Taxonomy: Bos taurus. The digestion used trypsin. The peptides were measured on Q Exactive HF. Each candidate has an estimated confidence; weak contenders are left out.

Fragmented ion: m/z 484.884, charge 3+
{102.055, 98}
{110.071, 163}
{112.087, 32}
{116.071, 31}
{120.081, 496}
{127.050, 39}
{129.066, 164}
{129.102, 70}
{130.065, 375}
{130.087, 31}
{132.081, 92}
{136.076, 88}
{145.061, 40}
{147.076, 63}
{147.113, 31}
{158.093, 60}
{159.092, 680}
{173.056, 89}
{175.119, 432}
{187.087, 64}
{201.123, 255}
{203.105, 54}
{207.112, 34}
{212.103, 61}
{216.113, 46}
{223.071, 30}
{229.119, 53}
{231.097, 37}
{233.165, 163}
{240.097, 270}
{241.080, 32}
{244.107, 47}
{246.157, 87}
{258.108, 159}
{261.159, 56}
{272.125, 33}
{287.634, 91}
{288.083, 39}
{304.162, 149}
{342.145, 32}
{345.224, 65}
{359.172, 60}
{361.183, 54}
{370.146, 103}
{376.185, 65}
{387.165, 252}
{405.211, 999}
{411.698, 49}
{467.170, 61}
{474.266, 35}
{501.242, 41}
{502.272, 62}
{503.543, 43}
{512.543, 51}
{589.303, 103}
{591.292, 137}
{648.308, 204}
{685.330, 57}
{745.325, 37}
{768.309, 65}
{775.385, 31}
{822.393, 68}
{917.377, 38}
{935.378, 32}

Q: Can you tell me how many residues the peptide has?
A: 12 amino acid residues.

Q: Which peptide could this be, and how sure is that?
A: EQFLDGDGWTER (99%)

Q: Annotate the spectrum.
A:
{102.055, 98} [a1]
{110.071, 163} [unknown]
{112.087, 32} [immonium R-NH3]
{116.071, 31} [unknown]
{120.081, 496} [immonium F]
{127.050, 39} [unknown]
{129.066, 164} [unknown]
{129.102, 70} [unknown]
{130.065, 375} [unknown]
{130.087, 31} [unknown]
{132.081, 92} [unknown]
{136.076, 88} [unknown]
{145.061, 40} [int DG-CO]
{147.076, 63} [unknown]
{147.113, 31} [unknown]
{158.093, 60} [y1-NH3]
{159.092, 680} [immonium W]
{173.056, 89} [int DG]
{175.119, 432} [y1]
{187.087, 64} [unknown]
{201.123, 255} [int LD-CO]
{203.105, 54} [y3^2]
{207.112, 34} [unknown]
{212.103, 61} [unknown]
{216.113, 46} [int GW-CO]
{223.071, 30} [unknown]
{229.119, 53} [int LD]
{231.097, 37} [int TE]
{233.165, 163} [int FL-CO]
{240.097, 270} [b2-H2O]
{241.080, 32} [b2-NH3]
{244.107, 47} [int GW]
{246.157, 87} [unknown]
{258.108, 159} [b2]
{261.159, 56} [int FL]
{272.125, 33} [unknown]
{287.634, 91} [y4-NH3^2]
{288.083, 39} [int DGD]
{304.162, 149} [y2]
{342.145, 32} [unknown]
{345.224, 65} [unknown]
{359.172, 60} [unknown]
{361.183, 54} [unknown]
{370.146, 103} [unknown]
{376.185, 65} [int FLD]
{387.165, 252} [b3-H2O]
{405.211, 999} [y3]
{411.698, 49} [unknown]
{467.170, 61} [unknown]
{474.266, 35} [unknown]
{501.242, 41} [b4-NH3]
{502.272, 62} [unknown]
{503.543, 43} [unknown]
{512.543, 51} [unknown]
{589.303, 103} [unknown]
{591.292, 137} [y4]
{648.308, 204} [y5]
{685.330, 57} [unknown]
{745.325, 37} [y6-H2O]
{768.309, 65} [unknown]
{775.385, 31} [unknown]
{822.393, 68} [unknown]
{917.377, 38} [y8-H2O]
{935.378, 32} [y8]

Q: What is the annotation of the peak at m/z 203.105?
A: The peak at m/z 203.105 belongs to y3^2, i.e. the last 3 residues (TER), charge 2+.

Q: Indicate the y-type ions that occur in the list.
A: y1, y2, y3, y4, y5 and y8.

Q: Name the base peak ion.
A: The peak at m/z 405.211 is y3: the last 3 residues (TER), charge 1+.